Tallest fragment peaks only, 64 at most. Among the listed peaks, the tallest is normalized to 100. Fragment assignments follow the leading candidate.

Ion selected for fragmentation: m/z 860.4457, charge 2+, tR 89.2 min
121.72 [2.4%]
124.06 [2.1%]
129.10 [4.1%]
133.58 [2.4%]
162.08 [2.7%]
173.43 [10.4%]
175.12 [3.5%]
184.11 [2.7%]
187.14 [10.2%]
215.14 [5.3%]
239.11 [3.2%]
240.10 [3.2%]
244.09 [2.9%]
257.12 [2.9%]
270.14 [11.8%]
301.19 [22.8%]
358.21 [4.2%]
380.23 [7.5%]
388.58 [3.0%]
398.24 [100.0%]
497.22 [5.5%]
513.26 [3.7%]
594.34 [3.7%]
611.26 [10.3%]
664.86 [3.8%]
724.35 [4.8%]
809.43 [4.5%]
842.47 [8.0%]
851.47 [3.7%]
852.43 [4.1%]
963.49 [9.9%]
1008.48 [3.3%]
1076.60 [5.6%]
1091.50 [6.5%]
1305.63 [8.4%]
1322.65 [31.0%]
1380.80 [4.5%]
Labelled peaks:
301.19 → y3
398.24 → y4
513.26 → y5
1008.48 → y9
215.14 → b2
963.49 → b8
1076.60 → b9
1322.65 → b11
129.10 → y1-H2O
380.23 → y4-H2O
809.43 → b7-NH3
1305.63 → b11-NH3
187.14 → a2
257.12 → QQ internal
497.22 → HIMD internal
Possible peptides:
#1 TLQQQINHIMDPPGK	99%
Modifications: none | Elemental formula: C74H122N22O23S | Share of listed intensity explained: 68% | Bonds covered: 7 of 14 | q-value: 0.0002 | Protein's organism: Homo sapiens | Measured neutral mass: 1718.877 Da | Residues whose order the peaks leave open: T1-L2, Q3-I6, N7-H8, P13-K15

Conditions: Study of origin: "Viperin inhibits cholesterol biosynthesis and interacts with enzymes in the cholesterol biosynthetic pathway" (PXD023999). In terms of species, the sample is from Homo sapiens. Sample conditions: strain: HEK293T; material: cells; genotype: 3x-FLAG-viperin overexpression; treatment: anti-FLAG pull-down; extract: anti-FLAG immunoprecipitation. The proteins underwent trypsin digestion. The peptide ions were fragmented by HCD; the mass spectrometer was Orbitrap Fusion.